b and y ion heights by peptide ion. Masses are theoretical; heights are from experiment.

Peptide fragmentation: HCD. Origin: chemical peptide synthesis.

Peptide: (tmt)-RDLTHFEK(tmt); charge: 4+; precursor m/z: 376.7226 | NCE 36
251.153; 2 = b2++
358.219; 2 = b4++
376.276; 100 = y1
426.748; 2 = b5++
505.318; 4 = y2
652.387; 1 = y3

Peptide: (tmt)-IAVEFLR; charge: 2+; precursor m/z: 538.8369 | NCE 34
175.119; 78 = y1
288.203; 4 = y2
343.254; 29 = b1
414.291; 23 = b2
435.271; 38 = y3
513.360; 26 = b3
564.314; 4 = y4
642.402; 100 = b4
663.382; 13 = y5
734.420; 54 = y6
789.471; 81 = b5
902.555; 28 = b6

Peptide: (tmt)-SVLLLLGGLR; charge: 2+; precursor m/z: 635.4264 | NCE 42
175.119; 86 = y1
288.203; 8 = y2
317.202; 46 = b1
345.224; 7 = y3
402.246; 14 = y4
416.271; 47 = b2
515.330; 9 = y5
529.355; 70 = b3
628.414; 12 = y6
642.439; 100 = b4
741.498; 20 = y7
755.523; 61 = b5
854.582; 28 = y8
868.607; 17 = b6
925.628; 7 = b7
953.651; 21 = y9
982.650; 7 = b8

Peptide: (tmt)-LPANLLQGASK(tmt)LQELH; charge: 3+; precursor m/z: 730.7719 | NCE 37
156.077; 100 = y1
269.161; 17 = y2
343.254; 36 = b1
398.203; 6 = y3
511.344; 8 = b3
526.262; 3 = y4
542.322; 1 = y7++
606.351; 5 = y9++
625.387; 51 = b4
670.380; 5 = y10++
726.922; 3 = y11++
738.471; 31 = b5
776.485; 10 = b11++
833.027; 6 = b12++
851.555; 12 = b6
897.056; 8 = b13++
924.531; 6 = y15++
961.577; 23 = b14++
979.614; 4 = b7
996.604; 2 = y6
1018.119; 11 = b15++
1083.636; 5 = y7
1211.695; 9 = y9
1339.753; 3 = y10
1452.837; 3 = y11

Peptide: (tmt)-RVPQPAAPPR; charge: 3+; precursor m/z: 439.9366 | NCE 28
175.119; 15 = y1
193.639; 4 = b1++
243.174; 5 = b2++
272.172; 1 = y2
291.700; 13 = b3++
304.679; 29 = y6++
355.729; 45 = b4++
369.224; 17 = y3
386.271; 3 = b1
404.256; 8 = b5++
417.235; 4 = y8++
466.769; 2 = y9++
475.293; 100 = b7++
485.340; 2 = b2
511.299; 12 = y5
523.819; 17 = b8++
572.345; 7 = b9++
608.352; 51 = y6
710.451; 5 = b4
833.463; 4 = y8
949.578; 2 = b7

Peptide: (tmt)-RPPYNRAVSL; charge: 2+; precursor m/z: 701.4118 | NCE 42
132.102; 6 = y1
219.134; 12 = y2
386.271; 73 = b1
429.245; 4 = b5++
460.253; 2 = y8++
507.296; 15 = b6++
508.780; 6 = y9++
542.814; 7 = b7++
545.341; 3 = y5
592.349; 5 = b8++
635.865; 8 = b9++
659.383; 4 = y6
743.440; 2 = b4
822.447; 5 = y7
857.483; 6 = b5
919.500; 11 = y8
1016.552; 100 = y9

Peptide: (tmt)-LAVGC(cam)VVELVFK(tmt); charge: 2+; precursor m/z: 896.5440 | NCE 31
343.254; 82 = b1
376.276; 67 = y1
414.291; 79 = b2
513.360; 87 = b3
523.344; 91 = y2
570.381; 14 = b4
622.413; 53 = y3
730.412; 21 = b5
735.497; 18 = y4
829.480; 40 = b6
864.539; 80 = y5
928.549; 22 = b7
963.608; 61 = y6
1057.591; 65 = b8
1062.676; 22 = y7
1170.675; 47 = b9
1269.744; 62 = b10
1279.728; 100 = y9
1378.797; 37 = y10
1449.834; 50 = y11

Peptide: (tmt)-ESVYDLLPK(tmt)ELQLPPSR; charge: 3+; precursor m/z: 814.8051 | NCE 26
175.119; 13 = y1
359.213; 20 = b1
446.245; 7 = b2
456.257; 47 = y4
545.313; 13 = b3
569.341; 7 = y5
697.422; 100 = y10++
708.377; 7 = b4
752.445; 7 = b9++
753.964; 13 = y11++
810.506; 80 = y12++
816.966; 20 = b10++
823.404; 80 = b5
873.508; 13 = b11++
936.488; 40 = b6
937.537; 47 = b12++
939.526; 7 = y8
949.551; 13 = y14++
994.079; 53 = b13++
1042.606; 20 = b14++
1049.572; 33 = b7
1134.648; 13 = b16++
1393.836; 27 = y10